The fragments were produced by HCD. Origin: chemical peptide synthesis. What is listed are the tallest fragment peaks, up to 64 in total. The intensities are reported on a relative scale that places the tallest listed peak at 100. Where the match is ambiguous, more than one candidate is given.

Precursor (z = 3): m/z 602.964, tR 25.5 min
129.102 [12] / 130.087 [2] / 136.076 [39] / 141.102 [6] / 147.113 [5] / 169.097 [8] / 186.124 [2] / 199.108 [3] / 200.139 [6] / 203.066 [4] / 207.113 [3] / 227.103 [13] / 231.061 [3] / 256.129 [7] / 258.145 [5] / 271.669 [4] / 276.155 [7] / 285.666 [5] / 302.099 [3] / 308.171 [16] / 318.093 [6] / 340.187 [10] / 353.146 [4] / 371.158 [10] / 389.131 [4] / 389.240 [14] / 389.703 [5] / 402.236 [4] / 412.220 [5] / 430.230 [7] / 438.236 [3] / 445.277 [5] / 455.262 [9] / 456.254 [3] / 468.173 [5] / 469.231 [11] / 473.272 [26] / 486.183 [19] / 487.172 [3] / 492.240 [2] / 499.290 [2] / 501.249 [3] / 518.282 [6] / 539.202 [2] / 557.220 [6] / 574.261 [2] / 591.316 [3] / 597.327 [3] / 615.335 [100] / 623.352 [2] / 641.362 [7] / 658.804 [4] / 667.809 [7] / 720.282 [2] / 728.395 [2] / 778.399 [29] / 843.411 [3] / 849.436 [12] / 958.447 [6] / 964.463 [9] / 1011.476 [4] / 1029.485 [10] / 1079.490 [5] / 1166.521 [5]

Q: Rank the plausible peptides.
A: AKSSVPASDDAYPEIEK [secure]

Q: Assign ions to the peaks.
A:
- 129.102: y1-H2O
- 130.087: y1-NH3
- 136.076: imm(Y)
- 141.102: PA-CO internal
- 147.113: y1
- 169.097: PA internal
- 199.108: PE-CO internal
- 200.139: b2
- 203.066: SD internal
- 227.103: PE internal
- 231.061: DD internal
- 256.129: PAS internal
- 258.145: y2-H2O
- 276.155: y2
- 285.666: b6^2+
- 302.099: DDA internal
- 308.171: y5^2+
- 318.093: SDD internal
- 340.187: PEI internal
- 371.158: PASD internal
- 389.131: ASDD internal
- 389.240: y3
- 389.703: y6^2+
- 402.236: KSSV internal
- 445.277: a5
- 455.262: b5-H2O
- 469.231: PEIE internal
- 473.272: b5
- 486.183: PASDD internal
- 518.282: y4
- 557.220: PASDDA internal
- 597.327: y5-H2O
- 615.335: y5
- 623.352: b7-H2O
- 641.362: b7
- 658.804: y12-H2O^2+
- 667.809: y12^2+
- 728.395: b8
- 778.399: y6
- 849.436: y7
- 958.447: b10
- 964.463: y8
- 1011.476: b11-H2O
- 1029.485: b11
- 1079.490: y9
- 1166.521: y10

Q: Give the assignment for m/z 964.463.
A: m/z 964.463 is identified as y8, representing the last 8 residues (DAYPEIEK), charge 1+.

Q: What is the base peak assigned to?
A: The identity of the m/z 615.335 peak is y5: the last 5 residues (PEIEK), charge 1+.

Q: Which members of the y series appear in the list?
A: y1, y2, y3, y4, y5, y6, y7, y8, y9, y10 and y12.